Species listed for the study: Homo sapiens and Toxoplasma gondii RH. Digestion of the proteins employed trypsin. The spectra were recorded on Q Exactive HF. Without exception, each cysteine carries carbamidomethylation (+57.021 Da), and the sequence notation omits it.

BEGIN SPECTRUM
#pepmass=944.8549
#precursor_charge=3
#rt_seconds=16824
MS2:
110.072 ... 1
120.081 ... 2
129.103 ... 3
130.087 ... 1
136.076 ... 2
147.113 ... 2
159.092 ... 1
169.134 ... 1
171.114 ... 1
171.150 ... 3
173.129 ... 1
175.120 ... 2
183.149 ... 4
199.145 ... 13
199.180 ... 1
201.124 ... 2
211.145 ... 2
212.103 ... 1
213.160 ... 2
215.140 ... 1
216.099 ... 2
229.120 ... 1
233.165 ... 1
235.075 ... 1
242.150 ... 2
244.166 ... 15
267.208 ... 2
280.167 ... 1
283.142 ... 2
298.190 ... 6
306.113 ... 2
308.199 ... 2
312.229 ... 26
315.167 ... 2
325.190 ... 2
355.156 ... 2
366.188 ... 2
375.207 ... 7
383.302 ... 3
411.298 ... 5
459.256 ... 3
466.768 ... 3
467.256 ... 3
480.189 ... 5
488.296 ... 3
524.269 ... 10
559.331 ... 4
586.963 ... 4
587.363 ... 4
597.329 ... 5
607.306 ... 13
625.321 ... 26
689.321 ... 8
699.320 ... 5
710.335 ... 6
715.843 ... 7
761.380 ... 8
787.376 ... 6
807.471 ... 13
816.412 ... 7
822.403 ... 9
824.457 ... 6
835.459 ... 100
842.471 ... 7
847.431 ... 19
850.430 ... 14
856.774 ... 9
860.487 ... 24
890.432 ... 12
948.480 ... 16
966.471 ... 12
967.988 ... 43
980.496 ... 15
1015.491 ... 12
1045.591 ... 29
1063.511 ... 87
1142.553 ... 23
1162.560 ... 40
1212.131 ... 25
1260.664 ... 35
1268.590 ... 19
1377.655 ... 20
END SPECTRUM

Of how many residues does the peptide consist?
27 residues long.

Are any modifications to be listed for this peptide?
Negative.

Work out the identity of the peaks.
y_1 = 147.113 | y_2 = 244.166 | y_3 = 375.207 | y_4 = 488.296 | y_5 = 559.331 | y_5^2+ = 280.167 | y_8 = 847.431 | y_9 = 948.480 | y_10 = 1063.511 | y_11 = 1162.560 | y_13 = 1377.655 | b_2 = 199.145 | b_3 = 312.229 | b_4 = 411.298 | y_1-H2O = 129.103 | y_1-NH3 = 130.087 | a_2 = 171.150 | a_4 = 383.302 | internal PPL = 308.199 | internal SQV = 315.167 | internal PPLSE = 524.269 | internal PPLSET = 625.321

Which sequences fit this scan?
VVLVPPLSETPLPISQVDTSSNALMPK
Match confidence: very high, 99%

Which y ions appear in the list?
y1, y2, y3, y4, y5, y8, y9, y10, y11 and y13.